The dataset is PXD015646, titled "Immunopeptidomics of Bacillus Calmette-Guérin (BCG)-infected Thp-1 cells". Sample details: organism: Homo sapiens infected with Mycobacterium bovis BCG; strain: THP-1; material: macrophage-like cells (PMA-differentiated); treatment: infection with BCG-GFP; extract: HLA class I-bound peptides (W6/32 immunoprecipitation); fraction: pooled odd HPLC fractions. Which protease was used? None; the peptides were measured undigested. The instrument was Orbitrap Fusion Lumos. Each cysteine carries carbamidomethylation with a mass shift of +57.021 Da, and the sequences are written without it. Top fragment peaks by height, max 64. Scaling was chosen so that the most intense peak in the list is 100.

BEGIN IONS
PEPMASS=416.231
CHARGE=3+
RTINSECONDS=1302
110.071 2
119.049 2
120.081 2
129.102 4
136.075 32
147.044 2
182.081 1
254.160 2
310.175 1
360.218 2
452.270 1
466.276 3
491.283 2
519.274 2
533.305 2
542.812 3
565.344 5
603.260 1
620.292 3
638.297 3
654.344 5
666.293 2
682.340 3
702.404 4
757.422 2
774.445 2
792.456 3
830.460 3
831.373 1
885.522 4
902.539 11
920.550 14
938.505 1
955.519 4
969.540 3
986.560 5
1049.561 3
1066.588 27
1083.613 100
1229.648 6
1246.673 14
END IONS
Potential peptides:
- YPRQHVRKY [confident]
Mods: none
Elemental formula: C57H87N19O13
Cleavages seen: 8 of 8
Assigned peaks:
y8 1083.613
imm. Y 136.075
y8-NH3 1066.588
prec 1246.673
a5 654.344
y4 565.344
y7 986.560
y5 702.404
y6 830.460
y3 466.276
y7-NH3 969.540
b5 682.340
imm. H 110.071
PRQH internal 519.274
PRQHVR internal 774.445
b8^2+ 533.305
PR internal 254.160
y2 310.175
y1 182.081